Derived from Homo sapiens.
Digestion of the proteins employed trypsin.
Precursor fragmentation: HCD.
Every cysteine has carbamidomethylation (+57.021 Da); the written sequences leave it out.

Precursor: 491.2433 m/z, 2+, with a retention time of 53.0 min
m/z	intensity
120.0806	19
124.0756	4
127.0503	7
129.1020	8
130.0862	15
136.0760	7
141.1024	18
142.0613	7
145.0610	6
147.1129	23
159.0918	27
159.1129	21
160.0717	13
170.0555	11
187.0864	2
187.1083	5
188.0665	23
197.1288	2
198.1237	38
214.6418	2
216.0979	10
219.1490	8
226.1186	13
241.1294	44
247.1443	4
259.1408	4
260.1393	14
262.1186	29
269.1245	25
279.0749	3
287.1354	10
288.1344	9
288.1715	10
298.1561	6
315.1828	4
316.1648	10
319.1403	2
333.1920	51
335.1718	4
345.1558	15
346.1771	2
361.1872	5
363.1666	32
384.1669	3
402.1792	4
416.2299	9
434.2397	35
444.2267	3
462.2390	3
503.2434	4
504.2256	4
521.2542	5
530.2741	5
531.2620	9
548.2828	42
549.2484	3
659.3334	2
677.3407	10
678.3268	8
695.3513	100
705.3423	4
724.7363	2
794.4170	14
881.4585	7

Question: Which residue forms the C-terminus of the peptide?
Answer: It is lysine (K).

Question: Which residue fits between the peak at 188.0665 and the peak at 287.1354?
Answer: The distance between the peaks is 99.0689, which fits the residue mass of valine (V), 99.0684.

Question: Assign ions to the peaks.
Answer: 147.1129 (y(1)), 333.1920 (y(2)), 434.2397 (y(3)), 548.2828 (y(4)), 695.3513 (y(5)), 794.4170 (y(6)), 881.4585 (y(7)), 188.0665 (b(2)), 287.1354 (b(3)), 129.1020 (y(1)-H2O), 130.0862 (y(1)-NH3), 315.1828 (y(2)-H2O), 316.1648 (y(2)-NH3), 416.2299 (y(3)-H2O), 530.2741 (y(4)-H2O), 531.2620 (y(4)-NH3), 677.3407 (y(5)-H2O), 678.3268 (y(5)-NH3), 170.0555 (b(2)-H2O), 269.1245 (b(3)-H2O), 160.0717 (a(2)), 259.1408 (a(3)), 159.1129 (int. SV-CO), 187.1083 (int. SV), 216.0979 (int. NT), 219.1490 (int. VF-CO), 247.1443 (int. VF), 260.1393 (int. TW-CO), 262.1186 (int. FN), 288.1344 (int. TW), 345.1558 (int. FNT-H2O), 361.1872 (int. VFN), 363.1666 (int. FNT), 384.1669 (int. NTW-H2O), 402.1792 (int. NTW), 549.2484 (int. FNTW), 120.0806 (immonium F), 159.0918 (immonium W)

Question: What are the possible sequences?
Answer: [Carbamyl]-GSVFNTWK - 0.99

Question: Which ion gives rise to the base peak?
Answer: Peak m/z 695.3513 -> y(5): the last 5 residues (FNTWK), charge 1+.

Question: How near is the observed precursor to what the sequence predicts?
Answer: Calculated m/z 491.2431 implies an error of +0.5 ppm.

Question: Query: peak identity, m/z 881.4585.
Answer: m/z 881.4585: y(7), the last 7 residues (SVFNTWK), charge 1+.

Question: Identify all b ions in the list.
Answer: b2 and b3.